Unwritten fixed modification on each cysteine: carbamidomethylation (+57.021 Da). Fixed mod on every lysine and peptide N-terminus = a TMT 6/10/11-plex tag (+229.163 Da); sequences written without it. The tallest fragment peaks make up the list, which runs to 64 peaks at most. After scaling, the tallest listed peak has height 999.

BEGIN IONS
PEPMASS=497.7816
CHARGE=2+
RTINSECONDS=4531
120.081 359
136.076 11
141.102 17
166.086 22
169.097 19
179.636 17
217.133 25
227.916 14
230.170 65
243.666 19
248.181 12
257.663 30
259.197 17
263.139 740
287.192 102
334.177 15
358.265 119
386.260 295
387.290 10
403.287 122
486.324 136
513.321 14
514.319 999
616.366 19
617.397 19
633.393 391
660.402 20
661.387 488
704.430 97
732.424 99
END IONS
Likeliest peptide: GVQFAPF - 99%
Mods: only the fixed ones; Chemical formula: C46[13C]4H72N9[15N]O11; Error: -0.0 ppm; Matched intensity: 92%; Protein's organism: Homo sapiens; Order taken from the database: none
Labelled peaks: 514.319 -> b3+, 263.139 -> y2+, 661.387 -> b4+, 633.393 -> a4+, 120.081 -> imm F, 386.260 -> b2+, 486.324 -> a3+, 358.265 -> a2+, 287.192 -> b1+, 732.424 -> b5+, 704.430 -> a5+, 230.170 -> intact tag, 166.086 -> y1+, 169.097 -> internal AP, 141.102 -> internal AP-CO, 259.197 -> a1+, 334.177 -> y3+

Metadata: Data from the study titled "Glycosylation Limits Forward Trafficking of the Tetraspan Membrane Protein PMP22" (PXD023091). The origin of the sample is Homo sapiens. Recorded for this sample: strain: HEK293; material: cell lysate; treatment: anti-myc co-immunoprecipitation (PMP22 bait); extract: anti-myc immunoprecipitate; method: TMT 6-plex, MudPIT LC-MS/MS. Enzyme: trypsin. The data were collected using HCD fragmentation.